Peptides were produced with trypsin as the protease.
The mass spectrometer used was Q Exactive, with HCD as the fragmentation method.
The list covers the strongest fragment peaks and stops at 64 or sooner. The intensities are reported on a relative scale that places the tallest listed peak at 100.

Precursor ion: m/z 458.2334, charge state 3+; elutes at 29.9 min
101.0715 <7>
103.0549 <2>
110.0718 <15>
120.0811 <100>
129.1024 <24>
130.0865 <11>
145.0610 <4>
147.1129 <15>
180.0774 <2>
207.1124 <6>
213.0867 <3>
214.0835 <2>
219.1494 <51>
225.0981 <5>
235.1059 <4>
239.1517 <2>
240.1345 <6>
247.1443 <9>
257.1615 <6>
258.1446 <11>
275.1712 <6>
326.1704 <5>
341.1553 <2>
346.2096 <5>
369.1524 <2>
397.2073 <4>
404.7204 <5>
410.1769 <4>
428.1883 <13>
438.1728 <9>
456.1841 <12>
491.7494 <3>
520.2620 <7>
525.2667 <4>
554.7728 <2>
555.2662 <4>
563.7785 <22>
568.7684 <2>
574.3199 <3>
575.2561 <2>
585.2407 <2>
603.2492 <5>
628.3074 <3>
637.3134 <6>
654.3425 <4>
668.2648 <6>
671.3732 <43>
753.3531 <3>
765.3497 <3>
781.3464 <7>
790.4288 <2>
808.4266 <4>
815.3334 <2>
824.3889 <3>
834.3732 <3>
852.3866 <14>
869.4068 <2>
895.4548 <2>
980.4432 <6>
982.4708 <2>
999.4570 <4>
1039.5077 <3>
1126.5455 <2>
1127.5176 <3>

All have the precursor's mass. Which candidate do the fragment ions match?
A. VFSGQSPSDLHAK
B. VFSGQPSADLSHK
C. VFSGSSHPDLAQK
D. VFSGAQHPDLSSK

VFSGSSHPDLAQK, listed as C.

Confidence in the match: 99%
Marked peaks: {"120.08": "Imm-F", "219.15": "a2", "671.37": "y6", "129.10": "y1-18", "563.78": "y11^2", "147.11": "y1", "110.07": "Imm-H", "258.14": "y2-17", "130.09": "y1-17", "247.14": "b2", "520.26": "y10^2", "101.07": "Imm-Q", "207.11": "int(FS-28)", "275.17": "y2", "257.16": "y2-18", "637.31": "y12^2", "225.10": "int(SH)", "404.72": "y7^2", "346.21": "y3", "326.17": "int(PDL)", "397.21": "int(PDLA)", "808.43": "y7", "654.34": "y6-17", "525.27": "int(PDLAQ)", "235.11": "int(FS)", "555.27": "y11-17^2", "145.06": "int(SG)", "213.09": "int(PD)", "1039.51": "y10", "574.32": "y5", "628.31": "y12-18^2", "491.75": "y9^2", "554.77": "y11-18^2", "369.15": "int(GSSH)", "790.43": "y7-18", "1126.55": "y11"}